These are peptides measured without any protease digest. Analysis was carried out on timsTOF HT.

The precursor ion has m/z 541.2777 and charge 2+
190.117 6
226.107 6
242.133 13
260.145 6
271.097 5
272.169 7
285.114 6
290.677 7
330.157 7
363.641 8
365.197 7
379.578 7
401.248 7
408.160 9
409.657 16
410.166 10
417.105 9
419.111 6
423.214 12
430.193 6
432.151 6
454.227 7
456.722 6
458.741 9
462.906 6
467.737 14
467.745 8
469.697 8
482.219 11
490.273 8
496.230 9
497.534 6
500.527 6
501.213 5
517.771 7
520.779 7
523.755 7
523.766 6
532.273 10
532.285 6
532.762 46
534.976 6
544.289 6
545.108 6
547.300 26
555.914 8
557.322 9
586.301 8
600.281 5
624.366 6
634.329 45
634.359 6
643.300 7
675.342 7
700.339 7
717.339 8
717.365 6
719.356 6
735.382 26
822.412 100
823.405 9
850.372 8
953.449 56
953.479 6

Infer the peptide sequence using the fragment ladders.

The neutral mass calculated from the precursor m/z 541.2777 and charge 2+ is 1080.541 Da.

y series, read from the C-terminus, beginning at water plus a proton (19.018):
y ion 490.273: +471.255 = residues not identified by this step
y ion 547.300: +57.027 = G
y ion 634.329: +87.029 = S
y ion 735.382: +101.053 = T
y ion 822.412: +87.030 = S
y ion 953.449: +131.037 = M
Taking the last y ion from MH+ leaves 128.10 = K

Combined: KMSTSG[gap 471.255]. These steps give only the mass of each gap.

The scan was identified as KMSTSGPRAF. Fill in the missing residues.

- PRAF: calculated 471.259, observed 471.255
The peptide's calculated mass is 1080.539 Da.

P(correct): 0.99
Annotation: y4+ 490.273, y5+ 547.300, y6+ 634.329, y7+ 735.382, y8+ 822.412, y9+ 953.449, b2+ 260.145, b8++ 423.214, b9++ 458.741, y7-H2O+ 717.365, b2-H2O+ 242.133, prec-H2O++ 532.273, prec-NH3++ 532.762